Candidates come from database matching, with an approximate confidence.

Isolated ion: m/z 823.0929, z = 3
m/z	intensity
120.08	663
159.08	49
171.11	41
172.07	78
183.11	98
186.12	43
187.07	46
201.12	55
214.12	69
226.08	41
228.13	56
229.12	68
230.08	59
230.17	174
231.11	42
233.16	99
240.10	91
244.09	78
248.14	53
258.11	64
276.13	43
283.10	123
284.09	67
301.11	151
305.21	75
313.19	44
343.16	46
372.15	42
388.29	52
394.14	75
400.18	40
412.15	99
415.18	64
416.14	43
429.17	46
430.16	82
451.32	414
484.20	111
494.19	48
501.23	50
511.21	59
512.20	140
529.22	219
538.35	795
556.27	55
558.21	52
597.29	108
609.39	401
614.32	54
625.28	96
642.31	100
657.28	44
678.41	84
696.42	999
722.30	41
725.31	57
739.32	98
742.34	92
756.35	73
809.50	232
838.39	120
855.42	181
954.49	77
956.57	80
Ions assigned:
120.08,imm(F)
159.08,internal-SA
171.11,b2
172.07,internal-GN
183.11,internal-IS-H2O
186.12,internal-NV-CO
187.07,internal-GE
201.12,internal-IS
214.12,internal-NV
226.08,internal-NE-H2O
228.13,internal-NI
229.12,internal-VE
230.08,internal-DN
240.10,internal-EQ-H2O
244.09,internal-NE
248.14,internal-QF-CO
258.11,internal-EQ
276.13,internal-QF
283.10,internal-EGN-H2O
301.11,internal-EGN
305.21,intact tag
313.19,internal-NVV
343.16,internal-DNI
372.15,internal-NEQ
400.18,internal-VEGN
415.18,b4
416.14,internal-GEDN
429.17,internal-GNEQ
430.16,internal-EGNE
451.32,y1
501.23,a5
511.21,b5-H2O
512.20,b5-NH3
529.22,b5
538.35,y2
609.39,y3
614.32,a6
625.28,b6-NH3
642.31,b6
678.41,y4-H2O
696.42,y4
739.32,b7-NH3
756.35,b7
809.50,y5
838.39,b8-NH3
855.42,b8
954.49,b9
956.57,y6
Best candidate: LGEDNINVVEGNEQFISASK(+304.21), secure
Modified residues: a TMTpro tag on K20
Chemical formula: C100[13C]7H172N26[15N]2O38
Calculated monoisotopic mass: 2466.2563 Da
Precursor mass error: +0.2 ppm
Cleavages seen: 13 of 19
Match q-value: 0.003
Protein match: Serine protease 1 (PRSS1, P00760)
Location: 73-92
Observed mass: 2466.257 Da
Order not fixed by the main ion series: L1-G2, E3-D4, E10-Q14

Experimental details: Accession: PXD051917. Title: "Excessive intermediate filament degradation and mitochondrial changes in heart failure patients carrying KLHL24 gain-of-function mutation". Biological source: Homo sapiens. The enzyme used for digestion was trypsin. Instrument: Orbitrap Exploris 480 (fragmentation by HCD).